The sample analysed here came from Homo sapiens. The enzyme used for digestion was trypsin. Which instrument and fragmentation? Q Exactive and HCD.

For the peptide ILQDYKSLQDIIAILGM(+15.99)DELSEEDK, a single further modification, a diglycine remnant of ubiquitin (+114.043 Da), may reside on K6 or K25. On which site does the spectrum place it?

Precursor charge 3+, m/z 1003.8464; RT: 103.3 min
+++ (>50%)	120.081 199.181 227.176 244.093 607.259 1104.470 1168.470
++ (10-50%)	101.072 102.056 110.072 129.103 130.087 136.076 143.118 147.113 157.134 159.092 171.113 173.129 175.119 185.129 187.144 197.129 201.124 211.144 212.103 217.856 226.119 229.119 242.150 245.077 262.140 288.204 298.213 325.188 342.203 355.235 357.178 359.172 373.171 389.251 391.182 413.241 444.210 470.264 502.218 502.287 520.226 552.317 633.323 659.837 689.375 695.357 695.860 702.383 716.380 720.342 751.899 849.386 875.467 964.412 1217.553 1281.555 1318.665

Take y5+ at 607.259, b10++ at 659.837 and y10+ at 1168.470: this evidence fits K6 and not K25. ILQDYK(+114.04)SLQDIIAILGM(+15.99)DELSEEDK, modified at K6.

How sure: 90%
Peak annotations: 147.11 [y1+], 262.14 [y2+], 391.18 [y3+], 520.23 [y4+], 607.26 [y5+], 720.34 [y6+], 849.39 [y7+], 964.41 [y8+], 1168.47 [y10+], 1281.56 [y11+], 227.18 [b2+], 355.24 [b3+], 470.26 [b4+], 633.32 [b5+], 875.47 [b6+], 1318.67 [b10+], 659.84 [b10++], 716.38 [b11++], 129.10 [y1-H2O+], 130.09 [y1-NH3+], 373.17 [y3-H2O+], 502.22 [y4-H2O+], 1104.47 [y10-CH4SO+], 1217.55 [y11-CH4SO+], 199.18 [a2+], 143.12 [LG-CO internal], 157.13 [IA-CO internal], 171.11 [LG internal], 173.13 [SL-CO internal], 185.13 [IA internal], 201.12 [SL internal], 229.12 [DI internal], 242.15 [LQ internal], 244.09 [QD internal], 245.08 [DE internal], 298.21 [IIA internal], 342.20 [DII internal], 357.18 [LQD internal], 413.24 [DIIA internal], 444.21 [SLQD internal], 101.07 [immonium Q], 102.06 [immonium E], 136.08 [immonium Y]